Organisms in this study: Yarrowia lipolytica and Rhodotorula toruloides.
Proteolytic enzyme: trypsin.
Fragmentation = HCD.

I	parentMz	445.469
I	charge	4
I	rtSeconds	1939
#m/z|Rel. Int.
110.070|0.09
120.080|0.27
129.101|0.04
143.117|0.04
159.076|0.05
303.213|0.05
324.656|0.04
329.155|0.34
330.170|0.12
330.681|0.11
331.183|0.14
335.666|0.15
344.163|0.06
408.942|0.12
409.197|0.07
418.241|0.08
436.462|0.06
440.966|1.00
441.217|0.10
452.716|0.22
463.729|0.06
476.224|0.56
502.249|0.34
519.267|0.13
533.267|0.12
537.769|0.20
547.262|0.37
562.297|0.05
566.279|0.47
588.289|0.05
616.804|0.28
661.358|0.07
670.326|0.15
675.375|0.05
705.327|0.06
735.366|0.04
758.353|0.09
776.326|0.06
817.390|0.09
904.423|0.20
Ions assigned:
- 303.213: y2 +RK
- 418.241: y3 +D
- 533.267: y4 +D
- 670.326: y5 +H
- 335.666: y5^2+
- 817.390: y6 +F
- 409.197: y6^2+
- 904.423: y7 +S
- 452.716: y7^2+
- 502.249: y8^2+ +V
- 537.769: y9^2+ +A
- 566.279: y10^2+ +G
- 616.804: y11^2+ +T
- 329.155: b3 +RGD
- 476.224: b4 +F
- 547.262: b5 +A
- 324.656: b6^2+ +T
- 705.327: b7 +G
- 129.101: y1-H2O
- 344.163: b7-H2O^2+
- 758.353: b8-H2O
- 519.267: a5
- 440.966: parent-H2O^4+
- 159.076: internal TG
- 110.070: immonium H
- 120.080: immonium F
- 441.217: parent-H2O^4+ isotope
Likeliest peptide: RGDFATGAVSFHDDRK
Posterior probability: 99%
Molecular formula: C76H115N25O25
Share of listed intensity explained: 85%
Species: Rhodotorula toruloides
Neutral mass: 1777.847 Da